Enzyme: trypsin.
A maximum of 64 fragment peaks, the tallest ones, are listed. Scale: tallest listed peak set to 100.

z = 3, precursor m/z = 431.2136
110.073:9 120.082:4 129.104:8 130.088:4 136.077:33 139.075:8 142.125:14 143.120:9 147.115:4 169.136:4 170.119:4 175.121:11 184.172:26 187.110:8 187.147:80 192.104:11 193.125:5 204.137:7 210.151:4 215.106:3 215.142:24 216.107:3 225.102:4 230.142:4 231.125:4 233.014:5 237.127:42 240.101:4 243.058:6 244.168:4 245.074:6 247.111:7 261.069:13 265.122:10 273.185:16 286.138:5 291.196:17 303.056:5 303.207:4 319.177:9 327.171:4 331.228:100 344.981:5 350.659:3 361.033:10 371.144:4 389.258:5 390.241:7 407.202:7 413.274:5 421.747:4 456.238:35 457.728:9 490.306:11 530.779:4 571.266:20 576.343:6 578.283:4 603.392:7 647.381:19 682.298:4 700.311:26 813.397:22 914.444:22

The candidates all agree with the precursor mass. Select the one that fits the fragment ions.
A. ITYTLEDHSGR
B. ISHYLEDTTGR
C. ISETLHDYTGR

ITYTLEDHSGR, labeled A.

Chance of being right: 99%
Peak annotations: a2 at 187.147 | internal TY-CO at 237.127 | y4 at 456.238 | imm(Y) at 136.077 | y6 at 700.311 | b2 at 215.142 | y7 at 813.397 | y8 at 914.444 | y5 at 571.266 | y1 at 175.121 | internal TY at 265.122 | imm(H) at 110.073 | y3 at 319.177 | y8²⁺ at 457.728 | y7²⁺ at 407.202 | internal TY-H2O at 247.111 | y5²⁺ at 286.138 | y6-H2O at 682.298 | internal HS at 225.102 | y6²⁺ at 350.659